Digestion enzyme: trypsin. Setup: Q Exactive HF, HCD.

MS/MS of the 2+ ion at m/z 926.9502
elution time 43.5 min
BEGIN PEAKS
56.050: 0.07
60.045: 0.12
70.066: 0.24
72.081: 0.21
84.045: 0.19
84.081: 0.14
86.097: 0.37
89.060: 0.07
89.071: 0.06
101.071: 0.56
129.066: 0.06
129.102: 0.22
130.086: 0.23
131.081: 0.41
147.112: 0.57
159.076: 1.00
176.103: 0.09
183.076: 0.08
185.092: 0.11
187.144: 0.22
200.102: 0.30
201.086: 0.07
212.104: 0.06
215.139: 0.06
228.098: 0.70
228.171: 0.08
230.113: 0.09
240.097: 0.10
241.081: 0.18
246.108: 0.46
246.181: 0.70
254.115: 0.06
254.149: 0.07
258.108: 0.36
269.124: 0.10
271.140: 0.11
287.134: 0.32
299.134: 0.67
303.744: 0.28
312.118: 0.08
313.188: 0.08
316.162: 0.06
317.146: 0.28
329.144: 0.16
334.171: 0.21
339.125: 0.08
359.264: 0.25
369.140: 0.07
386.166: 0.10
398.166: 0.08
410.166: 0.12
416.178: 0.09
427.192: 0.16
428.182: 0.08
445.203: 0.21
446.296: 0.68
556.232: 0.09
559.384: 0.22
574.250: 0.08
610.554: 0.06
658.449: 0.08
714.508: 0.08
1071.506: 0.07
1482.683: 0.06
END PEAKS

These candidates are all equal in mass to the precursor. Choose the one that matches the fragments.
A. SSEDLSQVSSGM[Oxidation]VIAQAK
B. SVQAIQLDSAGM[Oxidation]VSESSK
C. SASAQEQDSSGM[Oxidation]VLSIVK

Select C (SASAQEQDSSGM[Oxidation]VLSIVK). Matches (b and y ions) = 1 for A, 1 for B and 11 for C.

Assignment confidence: firm, 99%
Matched peaks:
y1 +K	147.112
y2 +V	246.181
y3 +I	359.264
y4 +S	446.296
y5 +L	559.384
y6 +V	658.449
b2 +SA	159.076
b3 +S	246.108
b4 +A	317.146
b5 +Q	445.203
b6 +E	574.250
y1-H2O	129.102
y1-NH3	130.086
y2-H2O	228.171
b3-H2O	228.098
b4-H2O	299.134
b5-H2O	427.192
b5-NH3	428.182
b6-H2O	556.232
a1	60.045
a2	131.081
AQ internal	200.102
ASA-H2O internal	212.104
ASA internal	230.113
QE-H2O internal	240.097
QE internal	258.108
SAQ-H2O internal	269.124
SAQ internal	287.134
AQE internal	329.144
QEQ internal	386.166
SAQE internal	416.178
V immonium	72.081
E-H2O immonium	84.045
K-NH3 immonium	84.081
L/I immonium	86.097
Q immonium	101.071